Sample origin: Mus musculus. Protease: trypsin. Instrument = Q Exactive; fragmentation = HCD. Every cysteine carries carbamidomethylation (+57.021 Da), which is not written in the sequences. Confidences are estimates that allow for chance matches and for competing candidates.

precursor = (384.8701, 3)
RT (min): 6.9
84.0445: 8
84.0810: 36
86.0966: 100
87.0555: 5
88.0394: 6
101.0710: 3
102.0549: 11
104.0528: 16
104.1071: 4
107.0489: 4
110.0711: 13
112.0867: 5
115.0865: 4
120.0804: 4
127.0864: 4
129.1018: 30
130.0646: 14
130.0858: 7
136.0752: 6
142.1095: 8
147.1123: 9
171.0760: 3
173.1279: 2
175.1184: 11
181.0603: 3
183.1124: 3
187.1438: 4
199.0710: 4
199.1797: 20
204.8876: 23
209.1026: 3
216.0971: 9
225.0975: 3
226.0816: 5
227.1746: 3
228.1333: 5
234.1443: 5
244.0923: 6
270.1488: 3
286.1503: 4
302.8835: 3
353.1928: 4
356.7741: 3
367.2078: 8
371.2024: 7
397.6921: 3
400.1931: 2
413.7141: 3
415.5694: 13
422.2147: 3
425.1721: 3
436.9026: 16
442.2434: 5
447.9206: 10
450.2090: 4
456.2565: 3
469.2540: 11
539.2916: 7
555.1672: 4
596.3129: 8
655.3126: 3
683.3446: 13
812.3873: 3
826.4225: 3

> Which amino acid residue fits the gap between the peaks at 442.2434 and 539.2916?
Between the peaks lies a gap of 97.0482, matching proline (P), for which the residue mass is 97.0528.

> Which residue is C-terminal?
K, lysine.

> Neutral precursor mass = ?
With 1.00728 as the proton mass, (m/z − 1.00728) × 3 = 1151.588 Da.

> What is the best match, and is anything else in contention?
1) LLNESGPAHSK - 99%

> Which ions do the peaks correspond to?
147.1123 [y1]; 234.1443 [y2]; 371.2024 [y3]; 442.2434 [y4]; 539.2916 [y5]; 270.1488 [y5^2]; 596.3129 [y6]; 683.3446 [y7]; 812.3873 [y8]; 227.1746 [b2]; 129.1018 [y1-18]; 130.0858 [y1-17]; 353.1928 [y3-18]; 397.6921 [y8-18^2]; 199.1797 [a2]; 84.0445 [imm(E-18)]; 84.0810 [imm(K-17)]; 86.0966 [imm(L/I)]; 87.0555 [imm(N)]; 102.0549 [imm(E)]; 110.0711 [imm(H)]

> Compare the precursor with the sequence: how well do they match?
We calculate m/z 384.8718, so the error is -4.3 ppm.

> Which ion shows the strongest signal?
The identity of the m/z 86.0966 peak is imm(L/I): the immonium ion of leucine or isoleucine.

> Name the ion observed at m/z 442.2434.
The peak at m/z 442.2434 comes from y4, that is, the last 4 residues (AHSK), charge 1+.

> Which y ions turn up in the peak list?
y1, y2, y3, y4, y5, y6, y7 and y8.